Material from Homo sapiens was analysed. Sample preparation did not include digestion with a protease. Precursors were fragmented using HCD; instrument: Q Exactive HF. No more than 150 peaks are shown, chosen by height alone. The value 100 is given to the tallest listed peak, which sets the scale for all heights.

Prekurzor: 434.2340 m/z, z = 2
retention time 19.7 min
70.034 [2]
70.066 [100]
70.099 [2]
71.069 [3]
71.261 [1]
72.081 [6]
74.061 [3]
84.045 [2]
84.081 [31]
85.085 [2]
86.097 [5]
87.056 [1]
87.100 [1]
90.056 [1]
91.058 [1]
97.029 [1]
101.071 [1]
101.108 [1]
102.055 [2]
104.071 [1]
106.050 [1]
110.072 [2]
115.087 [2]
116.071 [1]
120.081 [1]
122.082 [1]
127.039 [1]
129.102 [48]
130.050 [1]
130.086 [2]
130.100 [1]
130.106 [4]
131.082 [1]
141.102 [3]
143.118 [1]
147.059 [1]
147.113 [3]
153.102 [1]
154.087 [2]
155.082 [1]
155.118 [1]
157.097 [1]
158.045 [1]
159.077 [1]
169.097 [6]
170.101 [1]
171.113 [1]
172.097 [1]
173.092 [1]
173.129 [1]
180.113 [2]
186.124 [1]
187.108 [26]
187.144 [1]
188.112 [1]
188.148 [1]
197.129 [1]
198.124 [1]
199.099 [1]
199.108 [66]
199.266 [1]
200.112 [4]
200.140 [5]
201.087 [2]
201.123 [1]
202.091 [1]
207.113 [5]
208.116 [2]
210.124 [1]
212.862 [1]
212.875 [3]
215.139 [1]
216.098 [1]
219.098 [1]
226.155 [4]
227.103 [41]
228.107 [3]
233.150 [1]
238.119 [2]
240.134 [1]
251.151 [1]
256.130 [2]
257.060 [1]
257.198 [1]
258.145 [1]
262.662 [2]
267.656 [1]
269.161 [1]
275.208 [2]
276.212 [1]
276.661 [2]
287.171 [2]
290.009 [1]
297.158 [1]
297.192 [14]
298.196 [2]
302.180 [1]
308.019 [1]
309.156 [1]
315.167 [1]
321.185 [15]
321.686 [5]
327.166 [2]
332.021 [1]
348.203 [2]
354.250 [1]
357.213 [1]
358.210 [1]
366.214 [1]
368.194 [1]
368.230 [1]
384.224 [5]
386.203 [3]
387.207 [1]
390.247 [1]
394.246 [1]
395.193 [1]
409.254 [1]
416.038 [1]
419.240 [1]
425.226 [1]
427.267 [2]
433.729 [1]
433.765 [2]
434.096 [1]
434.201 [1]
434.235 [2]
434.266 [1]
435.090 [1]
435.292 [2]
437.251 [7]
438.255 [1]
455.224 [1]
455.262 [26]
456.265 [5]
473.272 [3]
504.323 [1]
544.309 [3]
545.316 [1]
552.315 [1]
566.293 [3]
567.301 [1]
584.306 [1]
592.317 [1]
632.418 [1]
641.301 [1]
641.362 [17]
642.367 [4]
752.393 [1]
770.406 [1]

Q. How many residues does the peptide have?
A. A total of 9 residues.

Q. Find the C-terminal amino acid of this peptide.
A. Alanine, i.e. A.

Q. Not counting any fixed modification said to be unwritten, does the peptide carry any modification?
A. No, none to report.

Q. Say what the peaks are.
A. 90.056 = y_1 +A, 187.108 = y_2 +P, 258.145 = y_3 +A, 473.272 = y_5 +KS, 544.309 = y_6 +A, 641.362 = y_7 +P, 321.185 = y_7++, 770.406 = y_8 +E, 227.103 = b_2 +PE, 395.193 = b_4 +PA, 169.097 = y_2-H2O, 240.134 = y_3-H2O, 327.166 = y_4-H2O, 455.262 = y_5-H2O, 752.393 = y_8-H2O, 199.108 = a_2, 425.226 = precursor-H2O++, 434.235 = precursor++, 131.082 = internal SA-CO, 159.077 = internal SA, 200.140 = internal AK, 238.119 = internal SAP-H2O, 256.130 = internal SAP, 269.161 = internal AKS-H2O, 287.171 = internal AKS, 297.192 = internal PAK, 358.210 = internal AKSA, 384.224 = internal PAKS, 552.315 = internal PAKSAP, 70.066 = immonium P, 84.045 = immonium E-H2O, 84.081 = immonium K-NH3, 101.108 = immonium K, 102.055 = immonium E, 71.069 = immonium P isotope, 85.085 = immonium K-NH3 isotope, 170.101 = y_2-H2O isotope, 188.112 = y_2 isotope, 200.112 = a_2 isotope, 228.107 = b_2 isotope, 298.196 = internal PAK isotope, 321.686 = y_7++ isotope, 456.265 = y_5-H2O isotope, 545.316 = y_6 isotope, 642.367 = y_7 isotope

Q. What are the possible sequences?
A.
* PEPAKSAPA | 0.98

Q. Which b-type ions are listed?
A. b2 and b4.

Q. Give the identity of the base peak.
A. Identity of m/z 70.066: immonium P - the immonium ion of proline.

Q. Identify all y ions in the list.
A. y1, y2, y3, y5, y6, y7 and y8.

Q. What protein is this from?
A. Histone H2B type 1-J (H2BC11, P06899), residues 2 to 10; it is shared, with other genes numbering 4.